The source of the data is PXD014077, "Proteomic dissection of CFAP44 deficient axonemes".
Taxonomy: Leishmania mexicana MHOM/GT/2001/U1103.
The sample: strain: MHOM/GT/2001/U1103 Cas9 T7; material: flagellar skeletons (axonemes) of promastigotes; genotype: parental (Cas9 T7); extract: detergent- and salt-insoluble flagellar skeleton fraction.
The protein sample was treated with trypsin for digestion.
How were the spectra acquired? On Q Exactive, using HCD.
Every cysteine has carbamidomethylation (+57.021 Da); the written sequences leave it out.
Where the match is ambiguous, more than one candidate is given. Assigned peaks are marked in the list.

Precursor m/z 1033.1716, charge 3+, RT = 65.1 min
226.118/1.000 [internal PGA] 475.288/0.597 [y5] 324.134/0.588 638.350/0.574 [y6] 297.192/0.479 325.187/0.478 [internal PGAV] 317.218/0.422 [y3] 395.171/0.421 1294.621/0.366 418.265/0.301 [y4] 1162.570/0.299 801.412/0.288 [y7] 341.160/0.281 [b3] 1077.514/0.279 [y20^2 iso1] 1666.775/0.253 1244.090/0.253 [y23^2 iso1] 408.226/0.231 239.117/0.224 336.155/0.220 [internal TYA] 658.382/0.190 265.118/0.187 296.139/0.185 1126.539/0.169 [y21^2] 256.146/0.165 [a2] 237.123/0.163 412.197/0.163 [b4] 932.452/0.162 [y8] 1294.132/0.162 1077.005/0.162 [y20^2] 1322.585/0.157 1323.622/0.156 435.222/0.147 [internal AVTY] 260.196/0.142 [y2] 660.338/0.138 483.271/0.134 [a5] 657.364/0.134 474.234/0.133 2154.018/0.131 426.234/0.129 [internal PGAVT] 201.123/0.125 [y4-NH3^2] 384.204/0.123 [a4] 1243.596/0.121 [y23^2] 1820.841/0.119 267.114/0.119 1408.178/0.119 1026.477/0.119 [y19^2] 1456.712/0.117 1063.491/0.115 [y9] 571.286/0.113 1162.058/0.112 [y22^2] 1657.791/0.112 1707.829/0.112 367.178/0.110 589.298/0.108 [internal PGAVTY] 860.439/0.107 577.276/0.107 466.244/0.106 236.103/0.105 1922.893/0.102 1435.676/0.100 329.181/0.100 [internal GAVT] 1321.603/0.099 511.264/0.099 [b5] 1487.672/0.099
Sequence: WPGAVTYAVTTAGRPGASYQMMYYGTGLK, 0.99
Monoisotopic mass: 3096.4837 Da
Precursor error: +3.0 ppm
Share of listed intensity explained: 53%
Bond coverage: 16 of 28
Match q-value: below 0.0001
Protein: Flagellar radial spoke protein-like (LMXM_08_29_0660, E9AM12)
Neutral mass: 3096.493 Da
Order not fixed by the main ion series: W1-G3, T11-Q20, L28-K29